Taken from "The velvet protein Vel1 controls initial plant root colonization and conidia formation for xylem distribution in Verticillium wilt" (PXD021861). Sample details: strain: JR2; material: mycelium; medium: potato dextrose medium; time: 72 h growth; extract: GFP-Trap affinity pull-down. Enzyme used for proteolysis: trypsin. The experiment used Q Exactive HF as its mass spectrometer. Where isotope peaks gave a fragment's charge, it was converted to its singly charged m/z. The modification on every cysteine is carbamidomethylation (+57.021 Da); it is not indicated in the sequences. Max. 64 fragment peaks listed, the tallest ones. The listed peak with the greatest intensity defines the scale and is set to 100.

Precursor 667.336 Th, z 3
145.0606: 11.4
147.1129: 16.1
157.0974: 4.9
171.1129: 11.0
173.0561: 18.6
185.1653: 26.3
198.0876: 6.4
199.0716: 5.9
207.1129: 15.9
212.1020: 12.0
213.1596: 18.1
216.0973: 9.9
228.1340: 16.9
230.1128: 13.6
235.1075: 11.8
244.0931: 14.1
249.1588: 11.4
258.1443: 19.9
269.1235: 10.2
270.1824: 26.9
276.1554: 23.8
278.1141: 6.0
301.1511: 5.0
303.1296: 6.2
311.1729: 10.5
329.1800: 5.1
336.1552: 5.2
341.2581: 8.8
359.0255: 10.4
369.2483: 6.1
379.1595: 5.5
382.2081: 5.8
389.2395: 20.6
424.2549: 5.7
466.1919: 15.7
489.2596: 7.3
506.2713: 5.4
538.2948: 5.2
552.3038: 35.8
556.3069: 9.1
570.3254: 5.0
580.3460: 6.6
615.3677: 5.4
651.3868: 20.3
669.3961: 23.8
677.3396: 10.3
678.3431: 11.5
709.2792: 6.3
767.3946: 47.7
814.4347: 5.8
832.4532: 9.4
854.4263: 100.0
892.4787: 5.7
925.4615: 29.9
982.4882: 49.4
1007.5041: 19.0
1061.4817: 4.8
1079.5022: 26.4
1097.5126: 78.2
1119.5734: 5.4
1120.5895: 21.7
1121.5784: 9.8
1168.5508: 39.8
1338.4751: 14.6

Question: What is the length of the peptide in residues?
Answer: Number of residues: 19.

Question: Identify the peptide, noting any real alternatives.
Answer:
- IGVVQTAYAN(+0.98)GASTNYIEK (99%)

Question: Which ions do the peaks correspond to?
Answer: 145.0606: N(+0.98)G-CO internal, 147.1129: y1, 157.0974: GV internal, 171.1129: b2, 173.0561: N(+0.98)G internal, 198.0876: TN-H2O internal, 207.1129: AY-CO internal, 212.1020: QT-H2O internal, 216.0973: TN internal, 228.1340: VQ internal, 230.1128: QT internal, 235.1075: AY internal, 244.0931: AN(+0.98)G internal, 258.1443: y2-H2O, 270.1824: b3, 276.1554: y2, 278.1141: NY internal, 301.1511: QTA internal, 303.1296: STN internal, 311.1729: VQT-H2O internal, 329.1800: VQT internal, 336.1552: TAY internal, 341.2581: a4, 369.2483: b4, 379.1595: TNY internal, 389.2395: y3, 466.1919: STNY internal, 552.3038: y4, 580.3460: b6-H2O, 651.3868: b7-H2O, 669.3961: b7, 767.3946: y6, 832.4532: b8, 854.4263: y7, 925.4615: y8, 982.4882: y9, 1079.5022: y10-H2O, 1097.5126: y10, 1168.5508: y11

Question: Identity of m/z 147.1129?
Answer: The peak at m/z 147.1129 is y1: the last residue (K), charge 1+.

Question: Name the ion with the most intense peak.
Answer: The signal at m/z 854.4263 is annotated y7: the last 7 residues (STNYIEK), charge 1+.

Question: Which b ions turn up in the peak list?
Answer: b2, b3, b4, b7 and b8.